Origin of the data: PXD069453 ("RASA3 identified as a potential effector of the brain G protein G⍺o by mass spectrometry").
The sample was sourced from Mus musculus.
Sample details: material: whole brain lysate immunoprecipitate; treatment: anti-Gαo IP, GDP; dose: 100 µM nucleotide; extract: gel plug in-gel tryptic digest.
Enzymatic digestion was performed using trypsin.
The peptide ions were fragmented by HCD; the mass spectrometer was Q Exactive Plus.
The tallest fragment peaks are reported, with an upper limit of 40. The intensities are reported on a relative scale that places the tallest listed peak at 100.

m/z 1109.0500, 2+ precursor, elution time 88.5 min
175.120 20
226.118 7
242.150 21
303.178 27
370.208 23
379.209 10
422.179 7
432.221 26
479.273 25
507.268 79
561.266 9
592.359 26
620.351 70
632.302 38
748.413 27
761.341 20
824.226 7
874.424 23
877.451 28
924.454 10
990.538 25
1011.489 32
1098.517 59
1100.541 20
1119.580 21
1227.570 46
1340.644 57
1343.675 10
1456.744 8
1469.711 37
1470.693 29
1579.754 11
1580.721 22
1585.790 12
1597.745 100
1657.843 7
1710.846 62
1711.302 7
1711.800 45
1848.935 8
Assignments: y14 = 1597.745 | b4 = 507.268 | b5 = 620.351 | y15 = 1710.846 | y10 = 1098.517 | y12 = 1340.644 | y11 = 1227.570 | y6 = 632.302 | y9 = 1011.489 | b7 = 877.451 | y3 = 303.178 | b6 = 748.413 | y4 = 432.221 | a5 = 592.359 | a4 = 479.273 | b8 = 990.538 | y8 = 874.424 | b3 = 370.208 | y14-NH3 = 1580.721 | b9 = 1119.580 | b2 = 242.150 | p-NH3++ = 1100.541 | y7 = 761.341 | y1 = 175.120 | b13 = 1585.790 | y14-H2O = 1579.754 | b11 = 1343.675 | int(QHI) = 379.209 | y16++ = 924.454 | y5 = 561.266 | b12 = 1456.744
Match: LQQHIQELESHLEAEEGAR
Est. probability: 99%
Mods: none; Elemental formula: C93H149N29O34; Share of listed intensity explained: 86%; Backbone bonds with an ion: 16 of 18; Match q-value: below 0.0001; Organism: Mus musculus; Residues the ladder does not order: L1-Q2, G17-A18